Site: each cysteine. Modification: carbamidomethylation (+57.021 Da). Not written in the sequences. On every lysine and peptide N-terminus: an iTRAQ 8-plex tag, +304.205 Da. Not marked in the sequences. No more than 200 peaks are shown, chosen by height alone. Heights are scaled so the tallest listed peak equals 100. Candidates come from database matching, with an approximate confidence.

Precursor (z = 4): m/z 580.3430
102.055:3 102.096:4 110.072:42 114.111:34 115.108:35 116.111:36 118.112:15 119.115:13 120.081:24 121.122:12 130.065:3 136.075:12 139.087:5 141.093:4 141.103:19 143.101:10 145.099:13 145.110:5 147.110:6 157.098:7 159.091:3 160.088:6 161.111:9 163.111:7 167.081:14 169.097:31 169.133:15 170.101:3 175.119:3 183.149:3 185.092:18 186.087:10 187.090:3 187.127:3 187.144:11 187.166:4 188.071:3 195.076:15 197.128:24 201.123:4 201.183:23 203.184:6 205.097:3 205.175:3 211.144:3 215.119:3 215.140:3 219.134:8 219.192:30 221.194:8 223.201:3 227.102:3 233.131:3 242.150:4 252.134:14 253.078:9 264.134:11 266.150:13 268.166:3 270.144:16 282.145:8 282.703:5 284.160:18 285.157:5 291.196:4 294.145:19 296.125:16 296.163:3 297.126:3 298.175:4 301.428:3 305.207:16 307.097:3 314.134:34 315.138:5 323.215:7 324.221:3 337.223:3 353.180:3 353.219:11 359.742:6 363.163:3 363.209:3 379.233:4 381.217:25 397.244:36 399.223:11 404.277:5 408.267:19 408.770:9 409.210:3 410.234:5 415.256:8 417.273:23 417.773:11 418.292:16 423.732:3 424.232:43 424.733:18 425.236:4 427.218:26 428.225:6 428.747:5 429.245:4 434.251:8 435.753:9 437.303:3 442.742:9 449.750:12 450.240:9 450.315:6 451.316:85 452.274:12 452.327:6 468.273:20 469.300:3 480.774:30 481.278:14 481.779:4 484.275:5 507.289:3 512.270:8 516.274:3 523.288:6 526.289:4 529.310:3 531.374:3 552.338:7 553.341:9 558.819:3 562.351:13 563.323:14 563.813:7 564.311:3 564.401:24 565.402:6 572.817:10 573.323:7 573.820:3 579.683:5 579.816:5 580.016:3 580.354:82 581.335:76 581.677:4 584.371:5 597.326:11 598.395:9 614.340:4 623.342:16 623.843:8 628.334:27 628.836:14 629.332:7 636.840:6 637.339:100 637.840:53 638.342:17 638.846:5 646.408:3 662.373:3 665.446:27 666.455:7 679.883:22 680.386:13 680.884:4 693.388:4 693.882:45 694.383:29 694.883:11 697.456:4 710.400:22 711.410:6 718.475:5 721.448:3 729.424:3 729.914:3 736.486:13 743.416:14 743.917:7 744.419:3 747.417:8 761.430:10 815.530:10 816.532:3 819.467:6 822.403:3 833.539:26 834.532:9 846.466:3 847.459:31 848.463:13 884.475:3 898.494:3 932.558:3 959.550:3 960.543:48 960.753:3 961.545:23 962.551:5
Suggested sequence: EYLHLPSEIVPATLK
Conf.: almost certain, 99%
Mods: only the fixed ones
Elemental formula: C94[13C]14H176N24[15N]2O29
Calculated monoisotopic mass: 2317.3507 Da
Protein's organism: Penaeus vannamei
Neutral mass: 2317.343 Da
Fragment assignments: 102.06 [immonium E], 110.07 [immonium H], 114.11 [reporter], 115.11 [reporter], 116.11 [reporter], 118.11 [reporter], 119.12 [reporter], 121.12 [reporter], 136.08 [immonium Y], 141.10 [int. PA-CO], 157.10 [int. PS-CO], 167.08 [int. PS-H2O], 169.10 [int. PA], 169.13 [int. VP-CO], 170.10 [int. PA M+1], 183.15 [int. LP-CO], 185.09 [int. PS], 187.14 [int. TL-CO], 197.13 [int. VP], 211.14 [int. LP], 215.14 [int. TL], 252.13 [int. PAT-H2O], 268.17 [int. VPA], 270.14 [int. PAT], 282.70 [y2(2+)], 296.13 [int. PSE-H2O], 297.13 [int. PSE-H2O M+1], 298.18 [int. LPS], 314.13 [int. PSE], 315.14 [int. PSE M+1], 359.74 [y4-H2O(2+)], 408.27 [y5-H2O(2+)], 408.77 [y5-H2O(2+) M+1], 417.27 [y5(2+)], 417.77 [y5(2+) M+1], 424.23 [b4(2+)], 424.73 [b4(2+) M+1], 425.24 [b4(2+) M+2], 427.22 [int. LPSE], 428.23 [int. LPSE M+1], 434.25 [b1], 451.32 [y1], 480.77 [b5(2+)], 481.28 [b5(2+) M+1], 481.78 [b5(2+) M+2], 526.29 [int. PSEIV], 563.81 [b7-H2O(2+)], 564.31 [b7-H2O(2+) M+1], 564.40 [y2], 565.40 [y2 M+1], 572.82 [b7(2+)], 573.32 [b7(2+) M+1], 573.82 [b7(2+) M+2], 623.34 [int. PSEIVP], 628.33 [b8-H2O(2+)], 628.84 [b8-H2O(2+) M+1], 629.33 [b8-H2O(2+) M+2], 637.34 [b8(2+)], 637.84 [b8(2+) M+1], 638.34 [b8(2+) M+2], 638.85 [b8(2+) M+3], 665.45 [y3], 666.46 [y3 M+1], 693.88 [b9(2+)], 694.38 [b9(2+) M+1], 694.88 [b9(2+) M+2], 710.40 [b3], 711.41 [b3 M+1], 718.48 [y4-H2O], 736.49 [y4], 743.42 [b10(2+)], 743.92 [b10(2+) M+1], 744.42 [b10(2+) M+2], 815.53 [y5-H2O], 816.53 [y5-H2O M+1], 819.47 [a4], 833.54 [y5], 847.46 [b4], 848.46 [b4 M+1], 960.54 [b5], 961.55 [b5 M+1], 962.55 [b5 M+2]

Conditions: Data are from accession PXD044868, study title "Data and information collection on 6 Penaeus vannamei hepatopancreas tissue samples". Sample organism: Penaeus vannamei. Sample details: material: hepatopancreas; treatment: white spot syndrome virus infection; time: 12 h post infection. The digestion used trypsin. MS/MS acquired on Q Exactive HF.